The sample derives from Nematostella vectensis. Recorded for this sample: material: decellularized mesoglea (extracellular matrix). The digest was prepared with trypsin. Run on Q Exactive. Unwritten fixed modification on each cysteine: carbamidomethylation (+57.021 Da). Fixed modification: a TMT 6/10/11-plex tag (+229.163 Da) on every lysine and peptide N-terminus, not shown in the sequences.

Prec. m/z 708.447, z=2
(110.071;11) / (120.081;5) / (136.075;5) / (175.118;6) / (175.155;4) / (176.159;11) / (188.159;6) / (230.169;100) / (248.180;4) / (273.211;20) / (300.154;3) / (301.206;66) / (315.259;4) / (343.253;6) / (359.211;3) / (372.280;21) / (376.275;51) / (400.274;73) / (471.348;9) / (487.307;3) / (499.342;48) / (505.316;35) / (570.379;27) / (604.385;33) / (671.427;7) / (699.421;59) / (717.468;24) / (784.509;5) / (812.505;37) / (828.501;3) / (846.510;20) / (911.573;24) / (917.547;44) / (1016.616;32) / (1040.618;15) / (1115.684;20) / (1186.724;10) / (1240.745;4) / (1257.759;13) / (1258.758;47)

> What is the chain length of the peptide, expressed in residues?
9 residues in total.

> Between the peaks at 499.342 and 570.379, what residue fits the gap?
The observed gap, 71.037, agrees with the residue mass of alanine (A), 71.037.

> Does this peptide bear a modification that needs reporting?
Negative.

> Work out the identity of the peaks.
376.275: y1; 505.316: y2; 604.385: y3; 717.468: y4; 846.510: y5; 917.547: y6; 1016.616: y7; 1115.684: y8; 301.206: b1; 400.274: b2; 499.342: b3; 570.379: b4; 699.421: b5; 812.505: b6; 911.573: b7; 1040.618: b8; 487.307: y2-H2O; 828.501: y5-H2O; 273.211: a1; 372.280: a2; 471.348: a3; 671.427: a5; 784.509: a6; 300.154: int(VAE); 230.169: intact tag

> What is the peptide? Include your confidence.
AVVAEIVEK
Chance of being right: 99%

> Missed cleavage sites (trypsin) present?
Zero missed sites.

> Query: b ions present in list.
b1, b2, b3, b4, b5, b6, b7 and b8.

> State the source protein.
Retinol dehydrogenase 8 (NEMVEDRAFT_v1g165005, A7S0P8), residues 106 to 114 (shared; other genes: 1).